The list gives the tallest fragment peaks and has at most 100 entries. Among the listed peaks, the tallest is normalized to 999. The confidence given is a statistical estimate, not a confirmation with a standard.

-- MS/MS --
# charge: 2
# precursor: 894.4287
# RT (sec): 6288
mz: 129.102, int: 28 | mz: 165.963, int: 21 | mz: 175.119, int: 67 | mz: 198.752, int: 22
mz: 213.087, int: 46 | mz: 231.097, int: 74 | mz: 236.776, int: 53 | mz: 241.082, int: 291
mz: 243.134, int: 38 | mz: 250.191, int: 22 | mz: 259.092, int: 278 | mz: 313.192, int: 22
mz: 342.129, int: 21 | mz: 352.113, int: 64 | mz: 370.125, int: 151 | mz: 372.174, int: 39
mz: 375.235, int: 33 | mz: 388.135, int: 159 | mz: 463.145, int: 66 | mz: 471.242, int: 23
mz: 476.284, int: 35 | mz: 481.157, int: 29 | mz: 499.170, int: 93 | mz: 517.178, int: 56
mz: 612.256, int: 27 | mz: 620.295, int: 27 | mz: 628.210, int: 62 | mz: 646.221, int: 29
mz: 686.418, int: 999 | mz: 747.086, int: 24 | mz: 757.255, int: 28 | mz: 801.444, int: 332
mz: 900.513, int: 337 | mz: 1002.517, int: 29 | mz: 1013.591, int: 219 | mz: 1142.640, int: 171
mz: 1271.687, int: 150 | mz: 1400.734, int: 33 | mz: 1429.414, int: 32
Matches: {"EEEEEELVDPLTTVR": 0.99}
Modified residues: none
Elemental formula: C75H122N18O32
Precursor error: -2.5 ppm
Matched intensity: 89%
Bonds covered: 11 of 14
From protein: Cytochrome b-c1 complex subunit 6, mitochondrial (Uqcrh, Q5M9I5)
Protein positions: 18-32
Species: Rattus norvegicus
Neutral mass: 1786.843 Da
Order not shown by the fragments: P10-L11, T13-V14
Ion assignments: 686.418 -> y6, 900.513 -> y8, 801.444 -> y7, 241.082 -> b2-H2O, 259.092 -> b2, 1013.591 -> y9, 1142.640 -> y10, 388.135 -> b3, 370.125 -> b3-H2O, 1271.687 -> y11, 499.170 -> b4-H2O, 231.097 -> a2, 175.119 -> y1, 628.210 -> b5-H2O, 517.178 -> b4, 213.087 -> internal DP, 372.174 -> internal EEL, 243.134 -> internal EL, 476.284 -> y4, 1400.734 -> y12, 375.235 -> y3, 646.221 -> b5, 757.255 -> b6-H2O, 471.242 -> internal EELV

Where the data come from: Species: Rattus norvegicus. Protein cleavage by trypsin. Spectra from Q Exactive.